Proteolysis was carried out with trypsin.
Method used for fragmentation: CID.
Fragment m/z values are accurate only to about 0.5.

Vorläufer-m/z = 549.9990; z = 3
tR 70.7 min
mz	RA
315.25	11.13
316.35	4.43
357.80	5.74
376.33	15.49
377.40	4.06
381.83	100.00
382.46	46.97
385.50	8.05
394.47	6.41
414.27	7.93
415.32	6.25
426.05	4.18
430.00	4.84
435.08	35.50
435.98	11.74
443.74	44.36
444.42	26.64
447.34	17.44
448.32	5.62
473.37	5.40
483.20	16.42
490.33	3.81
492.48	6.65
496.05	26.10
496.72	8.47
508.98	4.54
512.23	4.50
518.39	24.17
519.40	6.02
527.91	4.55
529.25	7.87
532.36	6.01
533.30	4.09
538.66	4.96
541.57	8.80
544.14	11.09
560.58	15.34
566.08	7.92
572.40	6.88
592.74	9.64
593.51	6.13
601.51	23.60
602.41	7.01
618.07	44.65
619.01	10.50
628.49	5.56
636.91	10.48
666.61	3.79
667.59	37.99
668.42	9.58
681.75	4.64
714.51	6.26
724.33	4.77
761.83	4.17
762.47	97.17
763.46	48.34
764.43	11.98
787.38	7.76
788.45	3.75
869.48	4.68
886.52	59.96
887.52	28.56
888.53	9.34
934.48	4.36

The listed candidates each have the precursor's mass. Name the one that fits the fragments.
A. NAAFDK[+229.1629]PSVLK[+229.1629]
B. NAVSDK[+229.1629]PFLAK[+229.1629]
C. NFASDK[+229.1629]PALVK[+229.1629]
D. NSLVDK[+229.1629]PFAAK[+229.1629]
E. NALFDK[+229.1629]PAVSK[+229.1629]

Answer: D
Totals of matched b and y ions: 3 for A, 5 for B, 2 for C, 18 for D and 5 for E.

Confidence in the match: 0.99
Peak annotations: 381.83 [y5++]; 762.47 [y5]; 886.52 [b6]; 763.46 [y5 isotope]; 618.07 [y7++]; 443.74 [b6++]; 667.59 [y8++]; 887.52 [b6 isotope]; 518.39 [y3]; 601.51 [b9++]; 447.34 [y2]; 483.20 [y9+++ or b7-H2O++]; 376.33 [y1]; 560.58 [y6++]; 315.25 [b3]; 544.14 [precursor-H2O+++]; 636.91 [b10++]; 414.27 [b4]; 529.25 [b5]; 492.48 [b7++]; 519.40 [y3 isotope]; 448.32 [y2 isotope]; 377.40 [y1 isotope]